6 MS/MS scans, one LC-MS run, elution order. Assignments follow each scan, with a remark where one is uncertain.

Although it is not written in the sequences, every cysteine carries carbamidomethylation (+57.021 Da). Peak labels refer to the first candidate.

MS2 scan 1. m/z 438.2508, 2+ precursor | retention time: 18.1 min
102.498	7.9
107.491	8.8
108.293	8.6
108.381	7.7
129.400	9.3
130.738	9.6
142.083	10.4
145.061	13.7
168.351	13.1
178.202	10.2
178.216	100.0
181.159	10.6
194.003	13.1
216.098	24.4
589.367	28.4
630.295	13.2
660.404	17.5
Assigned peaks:
145.061: b2
216.098: b3
589.367: y4
660.404: y5
Best candidate: SGAALSK(gg)K
P(correct): 0.50
Runners-up: SGAALSKK(gg) - 0.35
Protein match: Poly [ADP-ribose] polymerase 1 (PARP1, P09874)
Species: Homo sapiens

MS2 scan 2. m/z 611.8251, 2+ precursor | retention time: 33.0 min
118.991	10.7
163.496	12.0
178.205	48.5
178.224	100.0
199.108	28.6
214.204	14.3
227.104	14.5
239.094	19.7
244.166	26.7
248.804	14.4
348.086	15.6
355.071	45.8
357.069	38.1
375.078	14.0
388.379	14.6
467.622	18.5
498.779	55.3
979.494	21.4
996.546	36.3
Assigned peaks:
199.108: a2
227.104: b2
244.166: y2
498.779: y9++
979.494: b9
996.546: y9
Best candidate: PEPSK(gg)SAPAPK
P(correct): 0.60
Runners-up: another sequence or form - 0.40

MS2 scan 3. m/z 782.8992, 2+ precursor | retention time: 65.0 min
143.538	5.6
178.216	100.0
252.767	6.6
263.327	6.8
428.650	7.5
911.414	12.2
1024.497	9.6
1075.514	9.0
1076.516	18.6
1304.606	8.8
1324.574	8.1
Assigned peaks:
911.414: y8
1024.497: y9
1076.516: b8
Best candidate: GQIK(gg)LCDFGISGR
P(correct): 0.90
Runners-up: n/a
Modified residues: a diglycine remnant of ubiquitin on K4
Protein match: Dual specificity mitogen-activated protein kinase kinase 7 (MAP2K7, O14733)
Species: Homo sapiens

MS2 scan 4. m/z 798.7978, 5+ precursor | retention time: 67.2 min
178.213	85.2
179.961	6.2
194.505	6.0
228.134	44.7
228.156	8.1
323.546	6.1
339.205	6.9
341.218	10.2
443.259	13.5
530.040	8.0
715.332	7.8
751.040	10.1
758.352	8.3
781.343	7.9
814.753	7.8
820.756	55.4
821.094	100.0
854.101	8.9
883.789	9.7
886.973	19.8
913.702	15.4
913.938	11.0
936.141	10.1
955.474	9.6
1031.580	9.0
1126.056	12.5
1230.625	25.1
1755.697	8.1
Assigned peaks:
228.134: b2
339.205: internal-PIQ
341.218: b3
443.259: y4
820.756: y20+++
821.094: y20+++ 13C
936.141: y23+++
955.474: b9
1031.580: y9
1230.625: y20++
Best candidate: LNIPDTATETQCSVPIQCTDKTDK(gg)QEALFKPQAK
P(correct): 0.30
Runners-up: LNIPDTATETQCSVPIQCTDK(gg)TDKQEALFKPQAK - 0.25; another sequence or form - 0.45

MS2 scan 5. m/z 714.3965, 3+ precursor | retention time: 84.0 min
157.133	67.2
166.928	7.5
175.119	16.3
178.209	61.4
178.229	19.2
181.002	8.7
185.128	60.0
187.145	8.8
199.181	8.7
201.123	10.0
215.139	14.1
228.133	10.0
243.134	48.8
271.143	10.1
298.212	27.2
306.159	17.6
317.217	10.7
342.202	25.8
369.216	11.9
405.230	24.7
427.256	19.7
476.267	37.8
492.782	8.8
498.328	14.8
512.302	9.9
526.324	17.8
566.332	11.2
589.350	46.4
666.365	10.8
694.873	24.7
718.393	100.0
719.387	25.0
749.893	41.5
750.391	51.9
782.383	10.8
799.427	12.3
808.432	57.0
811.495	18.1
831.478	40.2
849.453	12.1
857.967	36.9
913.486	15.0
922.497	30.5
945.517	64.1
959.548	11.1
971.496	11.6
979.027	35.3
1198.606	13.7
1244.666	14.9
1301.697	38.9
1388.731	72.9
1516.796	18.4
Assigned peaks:
157.133: a2
175.119: y1
185.128: b2
215.139: internal-LE-CO
228.133: internal-VQ
243.134: internal-LE
298.212: b3
306.159: y2
342.202: internal-LEV
405.230: y3
427.256: b4
476.267: y4
498.328: a5
526.324: b5
589.350: y5
694.873: y12++
718.393: y6
749.893: y13-H2O++
750.391: y13-NH3++
799.427: y14-H2O++
808.432: y14++
831.478: y7
849.453: y15-NH3++
857.967: y15++
913.486: y16-H2O++
922.497: y16++
945.517: y8
979.027: y17++
1244.666: y10
1301.697: y11
1388.731: y12
1516.796: y13
Best candidate: ALLEVVQSGGK(gg)NIELAVMR
P(correct): 0.99
Runners-up: n/a
Modified residues: a diglycine remnant of ubiquitin on K11
Protein match: Proteasome subunit alpha type-7 (PSMA7, O14818)
Species: Homo sapiens

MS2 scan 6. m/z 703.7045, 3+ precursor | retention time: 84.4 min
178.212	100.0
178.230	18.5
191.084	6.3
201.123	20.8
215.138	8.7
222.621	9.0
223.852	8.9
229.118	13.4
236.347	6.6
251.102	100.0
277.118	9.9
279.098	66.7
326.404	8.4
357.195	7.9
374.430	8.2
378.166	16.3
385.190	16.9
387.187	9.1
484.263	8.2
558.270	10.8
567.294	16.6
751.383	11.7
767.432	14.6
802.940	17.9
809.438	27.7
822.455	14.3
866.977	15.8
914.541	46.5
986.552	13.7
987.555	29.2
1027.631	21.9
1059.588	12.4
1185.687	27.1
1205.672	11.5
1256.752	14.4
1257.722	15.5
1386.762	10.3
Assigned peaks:
251.102: a2
279.098: b2
378.166: b3
822.455: y14-NH3++
914.541: y7
1027.631: y8
1185.687: y10
1256.752: y11
Best candidate: DYVAQFEASALGK(gg)QLNLK
P(correct): 0.55
Runners-up: DYVAQFEASALGKQLNLK(gg) - 0.35
Protein match: Apolipoprotein A-I (APOA1, P15497)
Species: Bos taurus

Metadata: The sample material stems from Homo sapiens. Sample conditions: strain: HEK293T; material: cells; genotype: mysterin RING finger and RZ finger mutant (H4014N/H4509A) overexpression; extract: K-ε-GG ubiquitin remnant peptide enrichment. Peptides were generated by digestion with trypsin. Instrument used: Orbitrap Fusion Lumos. Fragmentation used: HCD.